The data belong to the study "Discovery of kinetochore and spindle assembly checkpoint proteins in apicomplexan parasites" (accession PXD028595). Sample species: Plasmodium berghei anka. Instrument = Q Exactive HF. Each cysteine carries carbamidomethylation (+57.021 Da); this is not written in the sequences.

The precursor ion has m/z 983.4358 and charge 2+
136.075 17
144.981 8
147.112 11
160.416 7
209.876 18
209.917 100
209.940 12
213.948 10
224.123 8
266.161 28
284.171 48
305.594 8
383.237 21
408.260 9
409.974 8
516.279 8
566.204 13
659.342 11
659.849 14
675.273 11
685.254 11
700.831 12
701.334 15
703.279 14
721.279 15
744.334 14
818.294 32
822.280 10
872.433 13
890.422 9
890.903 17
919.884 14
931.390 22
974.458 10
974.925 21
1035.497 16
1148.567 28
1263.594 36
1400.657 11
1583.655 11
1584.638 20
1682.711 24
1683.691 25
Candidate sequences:
#1 ADYESHN(+0.98)LYTCEVVHK, probability 99%
Molecular formula: C85H124N22O30S
Calculated mass: 1964.8574 Da
Mass error: -0.2 ppm
Observed mass: 1964.857 Da
Order not shown by the fragments: A1-D2, Y3-E4, T10-V13
Ion assignments:
imm(Y) 136.075
y1 147.112
y2-H2O 266.161
y2 284.171
y3 383.237
b5 566.204
a6 675.273
b6-H2O 685.254
y11^2 700.831
y11^2 M+1 701.334
b6 703.279
y12^2 744.334
b7 818.294
y7 872.433
y14^2 890.422
b8 931.390
parent-H2O^2 974.458
parent-NH3^2 974.925
y8 1035.497
y9 1148.567
y10 1263.594
y11 1400.657
b13 1583.655
b13 M+1 1584.638
b14 1682.711
b14 M+1 1683.691